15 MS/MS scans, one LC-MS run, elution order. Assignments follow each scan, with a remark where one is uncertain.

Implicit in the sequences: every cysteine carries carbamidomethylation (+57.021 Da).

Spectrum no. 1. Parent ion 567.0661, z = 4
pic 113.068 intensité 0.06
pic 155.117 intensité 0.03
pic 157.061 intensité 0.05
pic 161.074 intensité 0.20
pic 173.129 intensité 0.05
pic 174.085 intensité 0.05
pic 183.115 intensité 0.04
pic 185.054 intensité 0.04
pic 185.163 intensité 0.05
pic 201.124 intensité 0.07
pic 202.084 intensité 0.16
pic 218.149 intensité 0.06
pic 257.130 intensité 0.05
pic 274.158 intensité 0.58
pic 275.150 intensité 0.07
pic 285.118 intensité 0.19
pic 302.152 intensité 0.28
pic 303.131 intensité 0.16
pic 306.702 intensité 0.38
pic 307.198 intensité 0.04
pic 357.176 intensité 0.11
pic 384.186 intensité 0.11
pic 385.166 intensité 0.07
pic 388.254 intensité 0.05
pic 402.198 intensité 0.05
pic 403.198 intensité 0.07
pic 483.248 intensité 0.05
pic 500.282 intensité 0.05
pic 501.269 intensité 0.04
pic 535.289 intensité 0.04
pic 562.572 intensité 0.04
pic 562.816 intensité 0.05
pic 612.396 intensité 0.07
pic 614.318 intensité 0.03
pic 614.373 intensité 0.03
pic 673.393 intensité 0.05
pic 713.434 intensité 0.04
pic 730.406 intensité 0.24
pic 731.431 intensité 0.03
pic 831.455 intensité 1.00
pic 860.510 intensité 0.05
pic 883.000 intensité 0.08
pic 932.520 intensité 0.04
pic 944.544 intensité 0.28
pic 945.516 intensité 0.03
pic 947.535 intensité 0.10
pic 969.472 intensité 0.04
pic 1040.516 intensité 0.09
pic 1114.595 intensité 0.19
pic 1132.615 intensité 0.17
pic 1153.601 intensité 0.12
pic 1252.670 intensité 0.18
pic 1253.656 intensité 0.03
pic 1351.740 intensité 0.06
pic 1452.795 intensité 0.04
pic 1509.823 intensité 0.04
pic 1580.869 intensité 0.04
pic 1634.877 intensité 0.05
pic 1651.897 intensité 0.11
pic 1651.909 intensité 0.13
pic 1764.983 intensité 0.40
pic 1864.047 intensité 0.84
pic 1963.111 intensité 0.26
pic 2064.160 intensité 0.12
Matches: {"SNTVVIAATNRPNSIDPALRR": "fairly confident, 90%"}
Modified residues: none
Calculated mass: 2264.2349 Da
Precursor error: +0.2 ppm
Matched intensity: 43%
Order taken from the database: S1-N2, T9-D16, P17-R21
Explained peaks: 612.40: y5, 306.70: y5++, 1509.82: y13, 1580.87: y14 +A, 1651.90: y15 +A, 1764.98: y16 +I, 883.00: y16++, 1864.05: y17 +V, 932.52: y17++, 1963.11: y18 +V, 2064.16: y19 +T, 202.08: b2 +SN, 303.13: b3 +T, 402.20: b4 +V, 501.27: b5 +V, 1634.88: y15-NH3, 185.05: b2-NH3, 285.12: b3-H2O, 384.19: b4-H2O, 385.17: b4-NH3, 483.25: b5-H2O, 174.09: a2, 562.57: precursor-H2O++++, 562.82: precursor-NH3++++, 173.13: TV-CO internal, 201.12: TV internal

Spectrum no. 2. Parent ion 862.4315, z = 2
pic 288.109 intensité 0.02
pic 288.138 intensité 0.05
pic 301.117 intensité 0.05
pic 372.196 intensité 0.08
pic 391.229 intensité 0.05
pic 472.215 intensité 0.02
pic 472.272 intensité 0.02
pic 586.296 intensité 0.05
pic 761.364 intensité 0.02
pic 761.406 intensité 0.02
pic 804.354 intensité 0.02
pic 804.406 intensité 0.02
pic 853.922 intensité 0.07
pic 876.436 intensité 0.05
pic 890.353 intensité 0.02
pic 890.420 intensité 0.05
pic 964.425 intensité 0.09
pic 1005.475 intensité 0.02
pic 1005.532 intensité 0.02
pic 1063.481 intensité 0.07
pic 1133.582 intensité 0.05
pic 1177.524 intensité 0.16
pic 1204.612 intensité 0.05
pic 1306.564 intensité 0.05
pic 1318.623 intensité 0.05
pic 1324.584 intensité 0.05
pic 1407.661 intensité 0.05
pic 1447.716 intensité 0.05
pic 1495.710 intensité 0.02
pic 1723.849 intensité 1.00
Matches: {"YIENAKEIEMDAVAK": "fairly confident, 90%"}
Modified residues: none
Calculated mass: 1722.8498 Da
Precursor error: -0.8 ppm
Matched intensity: 59%
Order taken from the database: Y1-I2, E3-N4, I8-A12, V13-K15
Explained peaks: 876.44: y8, 1005.48: y9 +E, 1133.58: y10 +K, 1204.61: y11 +A, 1447.72: y13 +EN, 1407.66: b12, 1318.62: b11-H2O, 853.92: precursor-NH3++, 1723.85: precursor

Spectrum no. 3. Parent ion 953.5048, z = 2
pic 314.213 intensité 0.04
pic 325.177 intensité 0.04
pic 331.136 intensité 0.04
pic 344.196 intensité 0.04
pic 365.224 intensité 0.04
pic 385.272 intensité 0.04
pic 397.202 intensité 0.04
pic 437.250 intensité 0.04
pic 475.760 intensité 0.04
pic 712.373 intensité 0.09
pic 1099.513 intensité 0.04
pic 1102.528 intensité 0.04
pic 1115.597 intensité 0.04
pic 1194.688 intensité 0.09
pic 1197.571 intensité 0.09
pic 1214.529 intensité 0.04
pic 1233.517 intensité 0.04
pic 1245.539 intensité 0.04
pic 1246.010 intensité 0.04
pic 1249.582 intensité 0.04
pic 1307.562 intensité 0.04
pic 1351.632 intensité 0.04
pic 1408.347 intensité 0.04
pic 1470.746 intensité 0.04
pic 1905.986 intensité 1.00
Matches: {"LSIVQVGERPDSSTYVR": "tentative, 60%", "something else": "tentative, 40%"}
Explained peaks: 437.25: y3 +YVR, 712.37: y6 +SST, 314.21: b3 +LSI, 1249.58: y11-NH3

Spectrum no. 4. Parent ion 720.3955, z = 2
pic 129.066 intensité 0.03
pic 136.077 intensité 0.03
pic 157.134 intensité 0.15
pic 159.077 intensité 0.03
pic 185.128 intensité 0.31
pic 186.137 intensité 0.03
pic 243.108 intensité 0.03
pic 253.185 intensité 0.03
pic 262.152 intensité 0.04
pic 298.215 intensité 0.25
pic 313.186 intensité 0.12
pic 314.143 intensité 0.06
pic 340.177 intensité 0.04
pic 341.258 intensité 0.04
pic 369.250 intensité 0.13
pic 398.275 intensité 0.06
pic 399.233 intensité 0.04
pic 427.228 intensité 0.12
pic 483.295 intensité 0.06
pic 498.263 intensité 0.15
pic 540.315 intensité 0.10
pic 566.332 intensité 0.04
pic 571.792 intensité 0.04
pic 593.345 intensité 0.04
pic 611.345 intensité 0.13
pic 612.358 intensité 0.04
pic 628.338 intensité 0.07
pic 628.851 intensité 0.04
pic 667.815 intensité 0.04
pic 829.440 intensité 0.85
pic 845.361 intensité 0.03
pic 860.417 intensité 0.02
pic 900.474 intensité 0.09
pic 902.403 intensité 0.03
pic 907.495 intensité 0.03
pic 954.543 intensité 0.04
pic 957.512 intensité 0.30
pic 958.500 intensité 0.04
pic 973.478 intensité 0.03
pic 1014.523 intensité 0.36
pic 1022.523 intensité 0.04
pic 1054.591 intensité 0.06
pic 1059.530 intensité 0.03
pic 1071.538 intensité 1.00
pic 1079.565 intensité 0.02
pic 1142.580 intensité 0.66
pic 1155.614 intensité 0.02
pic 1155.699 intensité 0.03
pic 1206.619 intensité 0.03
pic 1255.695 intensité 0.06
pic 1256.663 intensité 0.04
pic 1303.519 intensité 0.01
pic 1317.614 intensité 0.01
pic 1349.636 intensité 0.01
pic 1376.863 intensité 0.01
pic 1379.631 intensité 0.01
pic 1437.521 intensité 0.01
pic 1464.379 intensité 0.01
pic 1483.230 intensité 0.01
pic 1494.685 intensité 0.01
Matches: {"ALIAGGGAPEIEVSR": "confident, 99%"}
Modified residues: none
Calculated mass: 1438.7780 Da
Precursor error: -1.1 ppm
Matched intensity: 75%
Order taken from the database: A1-L2, P9-E12, S14-R15
Explained peaks: 262.15: y2 +SR, 829.44: y7, 900.47: y8 +A, 957.51: y9 +G, 1014.52: y10 +G, 1071.54: y11 +G, 1142.58: y12 +A, 571.79: y12++, 628.34: y13++ +I, 185.13: b2 +AL, 298.22: b3 +I, 369.25: b4 +A, 483.30: b6 +GG, 540.32: b7 +G, 611.35: b8 +A, 1079.57: b12, 593.35: b8-H2O, 157.13: a2, 129.07: AG internal, 243.11: AGGG internal

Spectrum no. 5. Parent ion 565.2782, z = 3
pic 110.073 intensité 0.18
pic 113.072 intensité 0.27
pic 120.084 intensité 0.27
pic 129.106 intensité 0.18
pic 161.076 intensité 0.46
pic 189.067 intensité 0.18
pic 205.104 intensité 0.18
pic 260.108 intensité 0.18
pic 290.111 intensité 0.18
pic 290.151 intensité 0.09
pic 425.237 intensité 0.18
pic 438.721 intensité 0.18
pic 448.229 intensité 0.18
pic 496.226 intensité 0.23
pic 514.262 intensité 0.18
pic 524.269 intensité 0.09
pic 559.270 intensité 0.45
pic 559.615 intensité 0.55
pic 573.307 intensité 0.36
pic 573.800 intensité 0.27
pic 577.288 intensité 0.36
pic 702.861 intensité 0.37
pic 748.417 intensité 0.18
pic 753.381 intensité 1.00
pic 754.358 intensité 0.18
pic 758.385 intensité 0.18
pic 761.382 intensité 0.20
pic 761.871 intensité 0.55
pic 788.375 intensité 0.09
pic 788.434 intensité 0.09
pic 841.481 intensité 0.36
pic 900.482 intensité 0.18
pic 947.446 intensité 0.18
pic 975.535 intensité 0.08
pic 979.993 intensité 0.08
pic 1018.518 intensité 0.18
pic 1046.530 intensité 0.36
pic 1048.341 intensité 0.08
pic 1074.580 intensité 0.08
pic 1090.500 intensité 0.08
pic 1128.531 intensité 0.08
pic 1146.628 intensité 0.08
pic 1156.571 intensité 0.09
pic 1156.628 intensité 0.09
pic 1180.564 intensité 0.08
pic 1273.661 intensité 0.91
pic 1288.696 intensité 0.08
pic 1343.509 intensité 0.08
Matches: {"GMTMQVAVPRDEFGR": "fairly confident, 90%"}
Modified residues: none
Calculated mass: 1692.8076 Da
Precursor error: +3.1 ppm
Matched intensity: 46%
Order taken from the database: G1-M2, A7-V8, P9-R15
Explained peaks: 438.72: y7++, 1046.53: y9 +AV, 573.31: y10++ +V, 1273.66: y11 +Q, 702.86: y12++ +M, 753.38: y13++ +T, 189.07: b2 +GM, 290.11: b3 +T, 761.38: y6-H2O, 161.08: a2, 559.27: precursor-H2O+++, 260.11: MQ internal, 120.08: immonium F

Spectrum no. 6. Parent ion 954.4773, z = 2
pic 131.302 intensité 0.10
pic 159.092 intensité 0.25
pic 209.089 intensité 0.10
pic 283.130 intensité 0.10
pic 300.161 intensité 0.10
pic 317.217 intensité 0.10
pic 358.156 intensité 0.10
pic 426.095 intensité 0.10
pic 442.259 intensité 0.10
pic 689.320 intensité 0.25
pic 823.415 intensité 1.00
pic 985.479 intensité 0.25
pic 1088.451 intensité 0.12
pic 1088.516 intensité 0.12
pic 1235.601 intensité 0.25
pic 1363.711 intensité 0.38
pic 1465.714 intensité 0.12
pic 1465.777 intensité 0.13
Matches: {"VYPANKFWVNPDCGLK": "fairly confident, 90%"}
Modified residues: only the fixed ones
Calculated mass: 1906.9400 Da
Precursor error: +0.0 ppm
Matched intensity: 53%
Order taken from the database: V1-Y2, P3-K6, W8-N10, P11-C13, G14-K16
Explained peaks: 317.22: y3 +GLK, 689.32: y6 +PDC, 1088.52: y9 +WVN, 1235.60: y10 +F, 823.42: y14++, 159.09: immonium W

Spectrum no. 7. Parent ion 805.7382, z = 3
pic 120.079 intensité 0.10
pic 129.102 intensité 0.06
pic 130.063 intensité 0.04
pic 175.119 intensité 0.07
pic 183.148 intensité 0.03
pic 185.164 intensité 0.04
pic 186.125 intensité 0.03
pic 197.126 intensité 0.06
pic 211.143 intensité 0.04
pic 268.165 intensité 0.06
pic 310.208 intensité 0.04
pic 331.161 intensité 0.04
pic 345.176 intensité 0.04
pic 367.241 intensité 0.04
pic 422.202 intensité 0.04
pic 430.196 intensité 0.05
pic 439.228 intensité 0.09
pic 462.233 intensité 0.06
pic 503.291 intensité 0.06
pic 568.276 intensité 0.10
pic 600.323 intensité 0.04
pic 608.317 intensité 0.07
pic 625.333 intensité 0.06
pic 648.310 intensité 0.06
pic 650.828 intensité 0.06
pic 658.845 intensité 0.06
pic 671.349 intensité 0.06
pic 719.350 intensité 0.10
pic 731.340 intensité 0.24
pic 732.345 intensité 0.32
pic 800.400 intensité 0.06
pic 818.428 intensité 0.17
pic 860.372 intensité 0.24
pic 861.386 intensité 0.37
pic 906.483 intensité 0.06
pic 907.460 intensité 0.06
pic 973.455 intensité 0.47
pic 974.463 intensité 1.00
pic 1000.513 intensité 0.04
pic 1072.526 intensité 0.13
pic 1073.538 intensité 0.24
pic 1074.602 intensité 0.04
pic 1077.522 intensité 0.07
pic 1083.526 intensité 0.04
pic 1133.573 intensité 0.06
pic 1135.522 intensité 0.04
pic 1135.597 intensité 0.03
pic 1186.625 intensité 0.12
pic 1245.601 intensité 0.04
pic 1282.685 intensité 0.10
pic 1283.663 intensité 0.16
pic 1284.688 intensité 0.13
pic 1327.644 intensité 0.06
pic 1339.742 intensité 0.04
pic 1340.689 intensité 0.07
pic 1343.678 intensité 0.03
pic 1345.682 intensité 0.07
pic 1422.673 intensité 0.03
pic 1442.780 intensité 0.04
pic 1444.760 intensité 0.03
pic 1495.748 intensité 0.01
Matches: {"FAKDWAVSGNGPLVLEYETYR": "confident, 99%"}
Modified residues: none
Calculated mass: 2414.1907 Da
Precursor error: +0.9 ppm
Matched intensity: 34%
Order taken from the database: F1-D4, S8-G11, P12-L13, T19-Y20
Explained peaks: 175.12: y1 +R, 439.23: y3 +TY, 568.28: y4 +E, 731.34: y5 +Y, 860.37: y6 +E, 973.46: y7 +L, 1072.53: y8 +V, 1282.69: y10 +PL, 462.23: b4, 648.31: b5 +W, 719.35: b6 +A, 818.43: b7 +V, 1343.68: b13, 422.20: y3-NH3, 800.40: b7-H2O, 268.17: GPL internal, 120.08: immonium F

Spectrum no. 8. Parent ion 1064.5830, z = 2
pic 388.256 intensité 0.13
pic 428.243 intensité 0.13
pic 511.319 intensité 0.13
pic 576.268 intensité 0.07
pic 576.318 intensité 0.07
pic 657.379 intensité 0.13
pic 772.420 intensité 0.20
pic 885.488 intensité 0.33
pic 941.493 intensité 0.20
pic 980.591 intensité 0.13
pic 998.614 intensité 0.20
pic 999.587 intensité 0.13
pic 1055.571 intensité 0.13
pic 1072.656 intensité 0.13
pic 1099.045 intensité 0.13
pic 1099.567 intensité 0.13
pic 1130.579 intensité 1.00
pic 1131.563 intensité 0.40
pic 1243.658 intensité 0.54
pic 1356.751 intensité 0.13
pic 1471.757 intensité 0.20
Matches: {"KISSIQDILPSLELSNQSR": "tentative, 60%", "something else": "tentative, 40%"}
Explained peaks: 1130.58: y10, 1243.66: y11 +L, 1356.75: y12 +I, 1471.76: y13 +D, 772.42: b7, 885.49: b8 +I, 511.32: b5-H2O, 980.59: b9-H2O, 1055.57: precursor-H2O++

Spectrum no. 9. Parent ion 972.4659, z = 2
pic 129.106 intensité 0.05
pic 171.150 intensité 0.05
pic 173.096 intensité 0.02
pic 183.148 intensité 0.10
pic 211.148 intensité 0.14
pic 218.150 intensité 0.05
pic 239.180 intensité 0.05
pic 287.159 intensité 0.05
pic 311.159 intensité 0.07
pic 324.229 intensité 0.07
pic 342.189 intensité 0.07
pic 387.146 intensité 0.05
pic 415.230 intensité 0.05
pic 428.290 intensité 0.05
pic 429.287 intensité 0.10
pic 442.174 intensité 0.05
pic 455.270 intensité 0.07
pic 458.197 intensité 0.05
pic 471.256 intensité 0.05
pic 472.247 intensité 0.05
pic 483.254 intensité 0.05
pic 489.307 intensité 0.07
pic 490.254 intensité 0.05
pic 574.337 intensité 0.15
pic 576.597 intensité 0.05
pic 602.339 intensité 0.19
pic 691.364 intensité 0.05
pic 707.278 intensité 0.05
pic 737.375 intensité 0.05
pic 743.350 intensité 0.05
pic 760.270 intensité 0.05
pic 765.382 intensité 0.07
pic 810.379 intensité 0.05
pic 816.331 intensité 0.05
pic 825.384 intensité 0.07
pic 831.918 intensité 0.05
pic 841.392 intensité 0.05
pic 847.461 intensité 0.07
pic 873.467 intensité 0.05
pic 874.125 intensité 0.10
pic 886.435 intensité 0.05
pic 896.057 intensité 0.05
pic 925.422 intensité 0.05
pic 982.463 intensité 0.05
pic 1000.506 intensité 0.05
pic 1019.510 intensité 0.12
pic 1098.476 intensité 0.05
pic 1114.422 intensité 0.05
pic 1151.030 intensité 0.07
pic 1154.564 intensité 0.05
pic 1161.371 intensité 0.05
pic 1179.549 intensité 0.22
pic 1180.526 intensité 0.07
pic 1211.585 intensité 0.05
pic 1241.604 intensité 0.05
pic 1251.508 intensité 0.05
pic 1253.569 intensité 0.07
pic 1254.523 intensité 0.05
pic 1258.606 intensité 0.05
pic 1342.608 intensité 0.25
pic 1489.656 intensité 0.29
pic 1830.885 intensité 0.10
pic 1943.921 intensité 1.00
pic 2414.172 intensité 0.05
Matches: {"LPLMFYCGDGVSDLSAAK": "confident, 99%"}
Modified residues: only the fixed ones
Calculated mass: 1942.9169 Da
Precursor error: +0.2 ppm
Matched intensity: 53%
Order taken from the database: L1-P2, G10-V11, S12-D13, L14-A16, A17-K18
Explained peaks: 218.15: y2 +AK, 489.31: y5 +LSA, 691.36: y7 +SD, 847.46: y9 +GV, 1019.51: y11 +GD, 1179.55: y12 +C, 1342.61: y13 +Y, 1489.66: y14 +F, 211.15: b2 +LP, 324.23: b3 +L, 455.27: b4 +M, 602.34: b5 +F, 925.42: b7 +YC, 982.46: b8 +G, 1253.57: b11 +DGV, 415.23: y9-H2O++, 183.15: a2, 1943.92: precursor

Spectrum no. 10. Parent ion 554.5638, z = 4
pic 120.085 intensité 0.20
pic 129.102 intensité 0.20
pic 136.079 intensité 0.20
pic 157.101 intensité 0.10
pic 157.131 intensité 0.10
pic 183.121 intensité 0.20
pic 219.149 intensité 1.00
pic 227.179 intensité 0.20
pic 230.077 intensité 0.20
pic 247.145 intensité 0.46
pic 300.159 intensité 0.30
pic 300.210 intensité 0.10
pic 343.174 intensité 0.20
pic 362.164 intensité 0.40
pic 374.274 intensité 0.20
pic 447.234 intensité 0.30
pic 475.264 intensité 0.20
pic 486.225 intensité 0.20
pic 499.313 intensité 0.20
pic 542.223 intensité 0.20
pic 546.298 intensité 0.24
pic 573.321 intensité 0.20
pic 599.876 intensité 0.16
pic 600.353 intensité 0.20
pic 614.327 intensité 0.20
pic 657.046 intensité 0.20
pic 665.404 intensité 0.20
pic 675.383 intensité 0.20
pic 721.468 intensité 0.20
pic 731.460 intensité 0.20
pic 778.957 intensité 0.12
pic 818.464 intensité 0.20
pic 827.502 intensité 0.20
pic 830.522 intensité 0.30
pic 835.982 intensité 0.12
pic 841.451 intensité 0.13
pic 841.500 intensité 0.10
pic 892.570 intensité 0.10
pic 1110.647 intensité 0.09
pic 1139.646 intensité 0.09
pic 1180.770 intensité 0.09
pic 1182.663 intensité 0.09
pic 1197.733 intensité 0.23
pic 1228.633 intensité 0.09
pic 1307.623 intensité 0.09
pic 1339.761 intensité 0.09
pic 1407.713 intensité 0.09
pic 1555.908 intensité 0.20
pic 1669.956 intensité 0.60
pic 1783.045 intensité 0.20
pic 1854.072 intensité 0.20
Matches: {"VFDALNDLEQLKVGIDAVKK": "fairly confident, 90%"}
Modified residues: none
Calculated mass: 2214.2260 Da
Precursor error: +0.0 ppm
Matched intensity: 38%
Order taken from the database: V1-F2, D7-E9, Q10-A17, V18-K20
Explained peaks: 374.27: y3 +VKK, 599.88: y11++, 1555.91: y14 +DLE, 1669.96: y15 +N, 1783.05: y16 +L, 1854.07: y17 +A, 657.05: y18+++ +D, 247.15: b2 +VF, 362.16: b3 +D, 546.30: b5 +AL, 129.10: y1-H2O, 219.15: a2

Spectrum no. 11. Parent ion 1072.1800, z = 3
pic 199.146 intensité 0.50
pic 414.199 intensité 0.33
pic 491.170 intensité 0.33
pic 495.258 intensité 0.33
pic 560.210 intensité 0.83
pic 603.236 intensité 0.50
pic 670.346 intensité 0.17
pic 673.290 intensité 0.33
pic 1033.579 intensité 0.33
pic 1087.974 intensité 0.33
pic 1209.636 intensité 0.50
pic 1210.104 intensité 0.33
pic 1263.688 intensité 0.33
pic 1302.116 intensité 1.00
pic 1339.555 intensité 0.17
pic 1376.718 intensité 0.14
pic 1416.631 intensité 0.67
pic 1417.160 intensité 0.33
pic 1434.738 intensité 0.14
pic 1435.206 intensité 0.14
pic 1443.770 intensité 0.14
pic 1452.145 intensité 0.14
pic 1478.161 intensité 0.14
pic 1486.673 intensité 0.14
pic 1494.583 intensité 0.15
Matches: {"VVAINDPFIAADYASYMFKYDSTHGQYK": "tentative, 60%", "something else": "tentative, 40%"}
Explained peaks: 495.26: y4, 1087.97: y18++, 1302.12: y22++, 1416.63: y24++ +ND, 199.15: b2 +VV, 1486.67: y12-H2O, 1209.64: b12-NH3, 414.20: AIND internal

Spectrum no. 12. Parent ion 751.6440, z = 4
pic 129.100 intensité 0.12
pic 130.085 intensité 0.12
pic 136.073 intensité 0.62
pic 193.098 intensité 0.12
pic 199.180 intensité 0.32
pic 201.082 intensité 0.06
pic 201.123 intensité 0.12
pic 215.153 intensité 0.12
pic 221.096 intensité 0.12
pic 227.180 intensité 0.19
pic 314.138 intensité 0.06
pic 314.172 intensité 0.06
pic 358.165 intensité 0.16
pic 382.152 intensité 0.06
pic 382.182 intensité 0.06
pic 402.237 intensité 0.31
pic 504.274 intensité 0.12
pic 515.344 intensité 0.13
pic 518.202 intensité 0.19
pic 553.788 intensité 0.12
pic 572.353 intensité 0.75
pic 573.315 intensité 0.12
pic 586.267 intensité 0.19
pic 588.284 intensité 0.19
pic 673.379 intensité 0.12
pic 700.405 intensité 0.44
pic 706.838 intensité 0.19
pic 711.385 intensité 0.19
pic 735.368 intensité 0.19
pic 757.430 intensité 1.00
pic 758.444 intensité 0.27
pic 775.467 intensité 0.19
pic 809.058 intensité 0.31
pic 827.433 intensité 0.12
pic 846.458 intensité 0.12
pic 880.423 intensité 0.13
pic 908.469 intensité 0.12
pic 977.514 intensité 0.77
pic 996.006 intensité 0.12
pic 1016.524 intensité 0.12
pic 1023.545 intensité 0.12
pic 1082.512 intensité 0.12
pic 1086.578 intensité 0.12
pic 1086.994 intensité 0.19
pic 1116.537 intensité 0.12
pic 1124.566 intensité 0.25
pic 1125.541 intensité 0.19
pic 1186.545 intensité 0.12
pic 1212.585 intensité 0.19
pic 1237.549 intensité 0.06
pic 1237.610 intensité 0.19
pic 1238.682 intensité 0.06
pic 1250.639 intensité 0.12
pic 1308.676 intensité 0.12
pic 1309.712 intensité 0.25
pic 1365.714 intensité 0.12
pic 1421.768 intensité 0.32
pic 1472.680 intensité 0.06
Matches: {"LLEYFKNDTLALIGYGSQGYGQGLNLR": "fairly confident, 90%"}
Modified residues: none
Calculated mass: 3002.5502 Da
Precursor error: -1.1 ppm
Matched intensity: 43%
Order taken from the database: E3-T9, L10-A11, Y15-Q18, G19-Y20, G23-R27
Explained peaks: 572.35: y5, 700.41: y6 +Q, 757.43: y7 +G, 977.51: y9 +GY, 706.84: y13++, 735.37: y14++ +G, 227.18: b2 +LL, 1124.57: b9, 1308.68: b11 +LA, 1421.77: b12 +L, 711.39: b12++, 588.28: y11-NH3++, 553.79: b9-H2O++, 199.18: a2

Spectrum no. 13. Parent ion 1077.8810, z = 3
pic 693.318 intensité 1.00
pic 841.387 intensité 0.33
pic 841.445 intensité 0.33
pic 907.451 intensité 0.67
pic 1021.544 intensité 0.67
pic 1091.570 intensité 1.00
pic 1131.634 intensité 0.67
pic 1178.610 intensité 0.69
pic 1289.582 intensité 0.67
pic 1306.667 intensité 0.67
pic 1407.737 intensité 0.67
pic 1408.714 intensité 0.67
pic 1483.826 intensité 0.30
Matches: {"SGTSNTFDEHVLQPVLVTQSAITLASECVK": "tentative, 60%", "something else": "tentative, 40%"}
Explained peaks: 693.32: y6, 907.45: y8 +TL, 1091.57: y10 +AI, 1178.61: y11 +S, 1306.67: y12 +Q, 1407.74: y13 +T

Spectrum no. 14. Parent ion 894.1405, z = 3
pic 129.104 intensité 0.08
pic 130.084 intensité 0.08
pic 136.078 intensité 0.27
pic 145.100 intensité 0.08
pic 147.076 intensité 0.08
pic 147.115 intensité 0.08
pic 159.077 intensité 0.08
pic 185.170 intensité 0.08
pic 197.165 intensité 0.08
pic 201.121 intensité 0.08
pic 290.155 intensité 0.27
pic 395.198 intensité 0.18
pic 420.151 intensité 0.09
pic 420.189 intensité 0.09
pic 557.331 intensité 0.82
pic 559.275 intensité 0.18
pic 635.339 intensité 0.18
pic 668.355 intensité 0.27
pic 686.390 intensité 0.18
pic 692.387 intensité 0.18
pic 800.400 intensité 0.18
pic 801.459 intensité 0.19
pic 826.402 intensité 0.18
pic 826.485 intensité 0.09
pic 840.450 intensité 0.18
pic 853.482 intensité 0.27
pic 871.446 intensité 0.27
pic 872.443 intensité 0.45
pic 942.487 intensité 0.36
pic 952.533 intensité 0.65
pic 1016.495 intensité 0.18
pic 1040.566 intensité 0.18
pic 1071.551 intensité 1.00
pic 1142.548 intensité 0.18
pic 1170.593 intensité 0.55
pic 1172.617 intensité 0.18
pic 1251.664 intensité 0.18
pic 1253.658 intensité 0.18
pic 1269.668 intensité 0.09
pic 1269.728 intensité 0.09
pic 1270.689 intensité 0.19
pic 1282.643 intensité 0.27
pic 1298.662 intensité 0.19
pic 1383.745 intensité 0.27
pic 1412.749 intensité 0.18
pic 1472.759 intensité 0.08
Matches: {"VPDLSLVDLPGYIQVEAADQPAELK": "fairly confident, 90%"}
Modified residues: none
Calculated mass: 2679.4007 Da
Precursor error: -0.4 ppm
Matched intensity: 52%
Order taken from the database: V1-L9, P10-Y12, D19-Q20, P21-L24
Explained peaks: 147.12: y1 +K, 557.33: y5, 800.40: y7 +DQ, 871.45: y8 +A, 942.49: y9 +A, 1071.55: y10 +E, 1170.59: y11 +V, 1298.66: y12 +Q, 952.53: b9, 1269.67: b12 +PGY, 130.08: y1-NH3, 668.36: y6-NH3, 1282.64: y24-NH3++, 1251.66: b12-H2O, 201.12: LS internal, 136.08: immonium Y

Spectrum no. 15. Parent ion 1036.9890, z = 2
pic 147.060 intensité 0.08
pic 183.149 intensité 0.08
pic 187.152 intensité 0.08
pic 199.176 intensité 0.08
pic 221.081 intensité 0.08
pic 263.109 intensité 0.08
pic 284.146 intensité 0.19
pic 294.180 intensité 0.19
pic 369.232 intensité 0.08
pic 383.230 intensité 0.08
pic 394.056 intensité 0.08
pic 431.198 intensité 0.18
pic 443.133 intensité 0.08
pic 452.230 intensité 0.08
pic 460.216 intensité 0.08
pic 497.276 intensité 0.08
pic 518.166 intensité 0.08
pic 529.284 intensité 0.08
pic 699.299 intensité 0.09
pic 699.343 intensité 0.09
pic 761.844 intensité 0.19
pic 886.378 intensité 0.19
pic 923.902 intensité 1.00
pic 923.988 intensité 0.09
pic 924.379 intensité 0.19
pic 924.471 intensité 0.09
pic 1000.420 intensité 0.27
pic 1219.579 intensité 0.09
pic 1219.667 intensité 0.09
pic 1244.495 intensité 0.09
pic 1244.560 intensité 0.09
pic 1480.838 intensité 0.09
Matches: {"LLPWFDGMLDADEEFFK": "fairly confident, 90%"}
Modified residues: none
Calculated mass: 2071.9601 Da
Precursor error: +1.6 ppm
Matched intensity: 41%
Order taken from the database: P3-G7, M8-L9, D10-D12, E13-F15, F16-K17
Explained peaks: 294.18: y2 +FK, 699.34: y5 +EEF, 1000.42: y8 +DAD, 1244.56: y10 +ML, 923.90: y15++, 431.20: MLDA internal

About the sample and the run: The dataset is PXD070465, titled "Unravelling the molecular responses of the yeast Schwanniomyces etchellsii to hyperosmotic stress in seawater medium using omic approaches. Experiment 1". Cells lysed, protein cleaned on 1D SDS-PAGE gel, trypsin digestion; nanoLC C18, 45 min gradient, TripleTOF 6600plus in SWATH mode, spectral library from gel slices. Recorded for this sample: organism: Schwanniomyces etchellsii; strain: CECT 11406; material: yeast cells. The protease here was trypsin. Spectra were acquired on TripleTOF 6600+.